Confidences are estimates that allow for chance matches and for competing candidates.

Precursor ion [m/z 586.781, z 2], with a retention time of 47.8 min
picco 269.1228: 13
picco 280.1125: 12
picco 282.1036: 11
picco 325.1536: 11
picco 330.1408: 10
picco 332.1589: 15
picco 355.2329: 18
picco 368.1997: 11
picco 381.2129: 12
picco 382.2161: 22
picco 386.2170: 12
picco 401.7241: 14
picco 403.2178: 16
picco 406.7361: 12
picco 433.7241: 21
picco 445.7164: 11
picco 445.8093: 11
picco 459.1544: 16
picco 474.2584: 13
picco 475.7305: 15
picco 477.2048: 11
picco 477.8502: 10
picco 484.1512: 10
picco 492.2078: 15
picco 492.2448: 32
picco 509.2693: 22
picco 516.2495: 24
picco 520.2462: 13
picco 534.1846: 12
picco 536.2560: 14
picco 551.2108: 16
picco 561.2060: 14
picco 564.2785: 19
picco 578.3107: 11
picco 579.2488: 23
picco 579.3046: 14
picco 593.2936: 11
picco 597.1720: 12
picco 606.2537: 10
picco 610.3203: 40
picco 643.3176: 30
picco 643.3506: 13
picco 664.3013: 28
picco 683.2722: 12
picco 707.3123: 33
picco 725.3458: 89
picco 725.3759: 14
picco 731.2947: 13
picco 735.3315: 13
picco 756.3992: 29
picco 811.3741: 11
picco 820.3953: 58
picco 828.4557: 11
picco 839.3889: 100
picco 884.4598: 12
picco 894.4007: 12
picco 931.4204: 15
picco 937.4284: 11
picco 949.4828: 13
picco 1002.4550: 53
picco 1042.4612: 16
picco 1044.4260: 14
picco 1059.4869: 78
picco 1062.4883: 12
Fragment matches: y3 +FSK (381.21), y4 +Q (509.27), y5 +T (610.32), y6 +D (725.35), y7 +N (839.39), y8 +Y (1002.46), b6 (664.30), y4-17 (492.24), y5-17 (593.29), int. DTQF (492.21)
Ranking:
* LGYNDTQFSK - high
Elemental formula: C52H77N13O18 | Monoisotopic mass: 1171.5510 Da | Matched intensity: 31% | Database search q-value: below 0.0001 | Protein's organism: Schizosaccharomyces pombe | Measured neutral mass: 1171.547 Da | Order not fixed by the main ion series: L1-G2, F8-K10

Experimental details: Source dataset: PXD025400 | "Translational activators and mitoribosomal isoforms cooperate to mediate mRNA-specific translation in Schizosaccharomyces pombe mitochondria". The sample under study is from Schizosaccharomyces pombe 927. Recorded for this sample: material: mitochondria; extract: anti-cMyc immunoprecipitate. The digestion used trypsin. Recorded on timsTOF Pro.